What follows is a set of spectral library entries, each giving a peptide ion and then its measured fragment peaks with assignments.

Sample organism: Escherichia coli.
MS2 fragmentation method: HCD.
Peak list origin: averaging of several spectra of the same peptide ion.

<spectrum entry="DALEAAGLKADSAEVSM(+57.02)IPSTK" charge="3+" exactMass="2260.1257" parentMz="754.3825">
<ions>
  <peak mz="157.133" intensity="5"/>
  <peak mz="159.077" intensity="37" ion="a2"/>
  <peak mz="175.120" intensity="8"/>
  <peak mz="185.165" intensity="5"/>
  <peak mz="187.072" intensity="58" ion="b2"/>
  <peak mz="201.124" intensity="6"/>
  <peak mz="212.104" intensity="6"/>
  <peak mz="215.139" intensity="10"/>
  <peak mz="230.078" intensity="19"/>
  <peak mz="243.134" intensity="25"/>
  <peak mz="255.134" intensity="9"/>
  <peak mz="272.160" intensity="9" ion="a3"/>
  <peak mz="285.192" intensity="6"/>
  <peak mz="300.156" intensity="48" ion="b3"/>
  <peak mz="313.188" intensity="5" ion="internal-AAGL"/>
  <peak mz="316.115" intensity="5"/>
  <peak mz="325.188" intensity="6"/>
  <peak mz="377.147" intensity="8"/>
  <peak mz="387.151" intensity="6"/>
  <peak mz="401.214" intensity="19"/>
  <peak mz="407.737" intensity="7"/>
  <peak mz="414.236" intensity="7" ion="y4-H2O"/>
  <peak mz="429.199" intensity="27" ion="b4"/>
  <peak mz="432.246" intensity="26" ion="y4"/>
  <peak mz="455.214" intensity="6"/>
  <peak mz="472.258" intensity="6"/>
  <peak mz="500.236" intensity="13" ion="b5"/>
  <peak mz="528.323" intensity="8"/>
  <peak mz="538.279" intensity="6"/>
  <peak mz="545.331" intensity="23" ion="y5"/>
  <peak mz="555.316" intensity="12"/>
  <peak mz="566.785" intensity="6"/>
  <peak mz="571.278" intensity="5" ion="b6"/>
  <peak mz="576.644" intensity="7"/>
  <peak mz="613.659" intensity="6"/>
  <peak mz="616.325" intensity="6"/>
  <peak mz="619.659" intensity="12"/>
  <peak mz="628.293" intensity="6" ion="b7"/>
  <peak mz="628.385" intensity="9"/>
  <peak mz="640.319" intensity="5"/>
  <peak mz="641.362" intensity="5"/>
  <peak mz="644.334" intensity="9"/>
  <peak mz="649.338" intensity="8"/>
  <peak mz="657.355" intensity="32"/>
  <peak mz="668.630" intensity="14"/>
  <peak mz="680.364" intensity="27"/>
  <peak mz="681.032" intensity="8"/>
  <peak mz="685.344" intensity="8"/>
  <peak mz="697.378" intensity="5"/>
  <peak mz="699.370" intensity="8"/>
  <peak mz="708.374" intensity="33"/>
  <peak mz="713.373" intensity="10"/>
  <peak mz="715.401" intensity="20"/>
  <peak mz="719.376" intensity="49"/>
  <peak mz="741.379" intensity="8" ion="b8"/>
  <peak mz="744.905" intensity="10"/>
  <peak mz="756.395" intensity="7"/>
  <peak mz="764.916" intensity="12"/>
  <peak mz="772.388" intensity="8"/>
  <peak mz="784.419" intensity="8"/>
  <peak mz="793.427" intensity="47"/>
  <peak mz="813.402" intensity="12"/>
  <peak mz="814.471" intensity="25"/>
  <peak mz="819.942" intensity="10"/>
  <peak mz="828.946" intensity="63"/>
  <peak mz="849.456" intensity="6"/>
  <peak mz="851.452" intensity="6"/>
  <peak mz="855.459" intensity="19"/>
  <peak mz="864.465" intensity="100"/>
  <peak mz="891.169" intensity="21"/>
  <peak mz="911.474" intensity="5"/>
  <peak mz="912.474" intensity="6"/>
  <peak mz="919.982" intensity="30"/>
  <peak mz="925.500" intensity="5"/>
  <peak mz="928.986" intensity="96"/>
  <peak mz="943.510" intensity="21"/>
  <peak mz="965.483" intensity="8"/>
  <peak mz="966.482" intensity="11"/>
  <peak mz="969.492" intensity="23"/>
  <peak mz="985.529" intensity="29"/>
  <peak mz="996.518" intensity="7"/>
  <peak mz="1005.506" intensity="6"/>
  <peak mz="1014.541" intensity="12"/>
  <peak mz="1015.566" intensity="6"/>
  <peak mz="1023.955" intensity="7"/>
  <peak mz="1043.508" intensity="5"/>
  <peak mz="1055.543" intensity="7" ion="b11"/>
  <peak mz="1064.548" intensity="6" ion="y21-H2O²⁺"/>
  <peak mz="1065.547" intensity="8"/>
  <peak mz="1101.579" intensity="18"/>
  <peak mz="1132.553" intensity="15"/>
  <peak mz="1142.571" intensity="6" ion="b12"/>
  <peak mz="1164.609" intensity="7"/>
  <peak mz="1190.608" intensity="7"/>
  <peak mz="1216.608" intensity="23"/>
  <peak mz="1269.620" intensity="7"/>
  <peak mz="1277.711" intensity="6"/>
  <peak mz="1287.647" intensity="39"/>
  <peak mz="1342.656" intensity="10" ion="b14"/>
  <peak mz="1415.745" intensity="14"/>
</ions>
</spectrum>
Conf.: 95%

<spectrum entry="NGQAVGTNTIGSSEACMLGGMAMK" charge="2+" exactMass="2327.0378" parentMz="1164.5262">
<ions>
  <peak mz="172.072" intensity="9" ion="b2"/>
  <peak mz="186.088" intensity="10" ion="internal-GQ"/>
  <peak mz="189.098" intensity="10"/>
  <peak mz="198.088" intensity="4"/>
  <peak mz="200.102" intensity="6" ion="internal-QA"/>
  <peak mz="215.138" intensity="4" ion="internal-TI"/>
  <peak mz="238.081" intensity="4"/>
  <peak mz="257.124" intensity="11" ion="internal-GQA"/>
  <peak mz="266.077" intensity="10"/>
  <peak mz="278.154" intensity="14" ion="y2"/>
  <peak mz="282.120" intensity="6" ion="b3-H2O"/>
  <peak mz="283.104" intensity="30" ion="b3-NH3"/>
  <peak mz="299.171" intensity="4" ion="internal-QAV"/>
  <peak mz="300.130" intensity="87" ion="b3"/>
  <peak mz="309.118" intensity="6"/>
  <peak mz="311.172" intensity="8"/>
  <peak mz="337.113" intensity="13"/>
  <peak mz="343.173" intensity="3" ion="a4"/>
  <peak mz="349.191" intensity="19" ion="y3"/>
  <peak mz="353.156" intensity="13" ion="b4-H2O"/>
  <peak mz="354.140" intensity="35" ion="b4-NH3"/>
  <peak mz="354.178" intensity="8"/>
  <peak mz="356.155" intensity="10"/>
  <peak mz="371.167" intensity="100" ion="b4"/>
  <peak mz="408.189" intensity="12"/>
  <peak mz="411.161" intensity="5"/>
  <peak mz="425.214" intensity="15"/>
  <peak mz="427.197" intensity="5"/>
  <peak mz="436.182" intensity="7"/>
  <peak mz="452.223" intensity="6" ion="b5-H2O"/>
  <peak mz="453.210" intensity="23" ion="b5-NH3"/>
  <peak mz="465.209" intensity="6"/>
  <peak mz="470.236" intensity="18" ion="b5"/>
  <peak mz="480.233" intensity="8" ion="y4"/>
  <peak mz="492.221" intensity="3"/>
  <peak mz="537.253" intensity="24" ion="y5"/>
  <peak mz="594.273" intensity="72" ion="y6"/>
  <peak mz="707.362" intensity="31" ion="y7"/>
  <peak mz="838.398" intensity="19" ion="y8"/>
  <peak mz="843.397" intensity="5" ion="b9"/>
  <peak mz="941.406" intensity="21" ion="y9"/>
  <peak mz="1012.447" intensity="20" ion="y10"/>
  <peak mz="1228.522" intensity="20" ion="y12"/>
  <peak mz="1315.545" intensity="15" ion="y13"/>
  <peak mz="1372.573" intensity="92" ion="y14"/>
  <peak mz="1485.659" intensity="25" ion="y15"/>
  <peak mz="1586.732" intensity="29"/>
  <peak mz="1588.718" intensity="9"/>
  <peak mz="1700.750" intensity="17" ion="y17"/>
  <peak mz="1842.809" intensity="11"/>
  <peak mz="1858.818" intensity="47" ion="y19"/>
  <peak mz="2030.898" intensity="7"/>
</ions>
</spectrum>
Conf.: 99%

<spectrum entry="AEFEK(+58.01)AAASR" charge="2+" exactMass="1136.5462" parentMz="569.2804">
<ions>
  <peak mz="84.045" intensity="24" ion="imm(E-H2O)"/>
  <peak mz="84.081" intensity="62"/>
  <peak mz="86.097" intensity="75"/>
  <peak mz="97.420" intensity="8"/>
  <peak mz="101.071" intensity="22"/>
  <peak mz="102.055" intensity="19" ion="imm(E)"/>
  <peak mz="110.072" intensity="55"/>
  <peak mz="112.088" intensity="7" ion="imm(R-NH3)"/>
  <peak mz="115.087" intensity="4"/>
  <peak mz="119.082" intensity="16"/>
  <peak mz="120.081" intensity="51" ion="imm(F)"/>
  <peak mz="129.066" intensity="5"/>
  <peak mz="129.102" intensity="100"/>
  <peak mz="130.086" intensity="22"/>
  <peak mz="131.081" intensity="5"/>
  <peak mz="133.043" intensity="9"/>
  <peak mz="136.076" intensity="23"/>
  <peak mz="141.066" intensity="9"/>
  <peak mz="141.102" intensity="15"/>
  <peak mz="147.113" intensity="26"/>
  <peak mz="155.081" intensity="9"/>
  <peak mz="155.118" intensity="4"/>
  <peak mz="158.092" intensity="8" ion="y1-NH3"/>
  <peak mz="159.077" intensity="22"/>
  <peak mz="159.113" intensity="4"/>
  <peak mz="169.098" intensity="18"/>
  <peak mz="173.093" intensity="35" ion="a2"/>
  <peak mz="173.129" intensity="5"/>
  <peak mz="175.119" intensity="76" ion="y1"/>
  <peak mz="183.113" intensity="8"/>
  <peak mz="183.149" intensity="7"/>
  <peak mz="186.088" intensity="4"/>
  <peak mz="186.124" intensity="20"/>
  <peak mz="187.072" intensity="7"/>
  <peak mz="187.108" intensity="5"/>
  <peak mz="200.103" intensity="4"/>
  <peak mz="201.087" intensity="53" ion="b2"/>
  <peak mz="201.124" intensity="14"/>
  <peak mz="209.104" intensity="5"/>
  <peak mz="212.103" intensity="17" ion="internal-AAS-H2O"/>
  <peak mz="215.085" intensity="5"/>
  <peak mz="230.113" intensity="17" ion="internal-AAS"/>
  <peak mz="232.112" intensity="84"/>
  <peak mz="235.119" intensity="4"/>
  <peak mz="240.133" intensity="5"/>
  <peak mz="246.181" intensity="8"/>
  <peak mz="249.122" intensity="5"/>
  <peak mz="260.106" intensity="18"/>
  <peak mz="280.130" intensity="9"/>
  <peak mz="322.185" intensity="14"/>
  <peak mz="330.693" intensity="19"/>
  <peak mz="333.182" intensity="17"/>
  <peak mz="348.155" intensity="5" ion="b3"/>
  <peak mz="386.211" intensity="8" ion="y4-H2O"/>
  <peak mz="404.225" intensity="29" ion="y4"/>
  <peak mz="411.199" intensity="5"/>
  <peak mz="440.234" intensity="7"/>
  <peak mz="448.735" intensity="5"/>
  <peak mz="462.233" intensity="5"/>
  <peak mz="468.749" intensity="58"/>
  <peak mz="475.264" intensity="63" ion="y5"/>
  <peak mz="490.678" intensity="7"/>
  <peak mz="505.223" intensity="5"/>
  <peak mz="516.270" intensity="6"/>
  <peak mz="524.766" intensity="5"/>
  <peak mz="533.268" intensity="20"/>
  <peak mz="533.781" intensity="9"/>
  <peak mz="538.732" intensity="7"/>
  <peak mz="544.320" intensity="7"/>
  <peak mz="545.718" intensity="6"/>
  <peak mz="546.284" intensity="11"/>
  <peak mz="546.774" intensity="19"/>
  <peak mz="551.267" intensity="8"/>
  <peak mz="559.779" intensity="25"/>
  <peak mz="560.261" intensity="15"/>
  <peak mz="560.795" intensity="8"/>
  <peak mz="573.297" intensity="21"/>
  <peak mz="576.262" intensity="16"/>
  <peak mz="607.777" intensity="7"/>
  <peak mz="608.282" intensity="8"/>
  <peak mz="660.382" intensity="43"/>
  <peak mz="662.328" intensity="5"/>
  <peak mz="665.300" intensity="5"/>
  <peak mz="672.375" intensity="18"/>
  <peak mz="675.327" intensity="9"/>
  <peak mz="733.371" intensity="5"/>
  <peak mz="766.350" intensity="20"/>
  <peak mz="789.425" intensity="27"/>
  <peak mz="790.402" intensity="17" ion="y7"/>
  <peak mz="816.297" intensity="5"/>
  <peak mz="861.427" intensity="5"/>
  <peak mz="866.404" intensity="5"/>
  <peak mz="877.403" intensity="45"/>
  <peak mz="878.393" intensity="24"/>
  <peak mz="894.420" intensity="5"/>
  <peak mz="896.461" intensity="7"/>
  <peak mz="907.413" intensity="16"/>
  <peak mz="936.492" intensity="26"/>
  <peak mz="937.475" intensity="19" ion="y8"/>
  <peak mz="1008.450" intensity="7"/>
</ions>
</spectrum>
Conf.: 99%